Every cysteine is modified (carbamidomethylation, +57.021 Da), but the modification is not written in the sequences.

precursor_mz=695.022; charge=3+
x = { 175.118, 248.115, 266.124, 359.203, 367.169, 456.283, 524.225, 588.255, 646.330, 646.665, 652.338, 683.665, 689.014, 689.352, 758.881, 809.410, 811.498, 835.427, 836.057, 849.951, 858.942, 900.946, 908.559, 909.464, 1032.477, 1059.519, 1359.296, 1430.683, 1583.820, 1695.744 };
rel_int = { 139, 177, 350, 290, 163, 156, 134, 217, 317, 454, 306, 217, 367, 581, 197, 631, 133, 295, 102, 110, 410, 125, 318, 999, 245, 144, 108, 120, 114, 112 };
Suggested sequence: GAHTVTTQNNEPELLAPLR + a sodium ion in place of a proton (+21.982 Da) (site open)
Reliability: 40%
Other contenders: nothing close
Observed mass: 2082.044 Da
Assigned peaks: 175.12 [y1] | 248.12 [b3-H2O] | 266.12 [b3] | 367.17 [b4] | 456.28 [y4] | 588.26 [b11^2] | 652.34 [y17^3] | 689.01 [p-H2O^3] | 689.35 [p-NH3^3] | 758.88 [y13^2] | 809.41 [y14^2] | 811.50 [y7] | 849.95 [y15-H2O^2] | 858.94 [y15^2] | 900.95 [y16-NH3^2] | 908.56 [y8] | 909.46 [y16^2]

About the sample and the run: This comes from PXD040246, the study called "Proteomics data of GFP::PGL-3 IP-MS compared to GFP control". Material from Caenorhabditis elegans was analysed. The peptides come from proteins digested with trypsin. Tandem mass spectra were obtained on Orbitrap Exploris 480 by means of HCD fragmentation.